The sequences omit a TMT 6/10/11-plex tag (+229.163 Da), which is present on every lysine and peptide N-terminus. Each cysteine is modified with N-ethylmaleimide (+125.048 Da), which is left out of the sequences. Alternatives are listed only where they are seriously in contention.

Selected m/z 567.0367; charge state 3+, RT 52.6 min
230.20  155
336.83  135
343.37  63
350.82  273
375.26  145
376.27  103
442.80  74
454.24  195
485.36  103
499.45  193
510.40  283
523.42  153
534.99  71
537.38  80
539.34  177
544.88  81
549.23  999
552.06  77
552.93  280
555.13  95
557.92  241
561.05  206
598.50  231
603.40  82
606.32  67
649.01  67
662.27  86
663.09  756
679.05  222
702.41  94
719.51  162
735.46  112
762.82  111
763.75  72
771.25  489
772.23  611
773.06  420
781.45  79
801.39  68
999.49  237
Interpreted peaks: 375.26 -> y3 +LSR | 603.40 -> y5 +VE | 702.41 -> y6 +V | 999.49 -> y9 +PSL | 679.05 -> y10²⁺ +K | 350.82 -> b2²⁺ +LK | 499.45 -> b5²⁺ +PSL | 549.23 -> b6²⁺ +V | 598.50 -> b7²⁺ +V | 663.09 -> b8²⁺ +E | 719.51 -> b9²⁺ +L | 762.82 -> b10²⁺ +S | 561.05 -> precursor-H2O³⁺
Proposed peptide: LKPSLVVELSR
Assignment confidence: 0.99
PTMs: only the fixed ones
Chemical formula: C72[13C]8H141N17[15N]2O20
Theoretical neutral mass: 1698.0809 Da
Precursor error: +4.3 ppm
Explained intensity: 46%
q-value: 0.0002
Source protein: AP-5 complex subunit zeta-1 (Ap5z1, Q3U829)
Taxon: Mus musculus
Measured neutral mass: 1698.088 Da

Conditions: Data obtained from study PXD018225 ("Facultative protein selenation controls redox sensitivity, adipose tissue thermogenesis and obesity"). Source organism: Mus musculus. Peptides were generated by digestion with trypsin. Instrument = LTQ Orbitrap Velos; fragmentation = CID. Expect fragment mass errors of up to 0.5 m/z.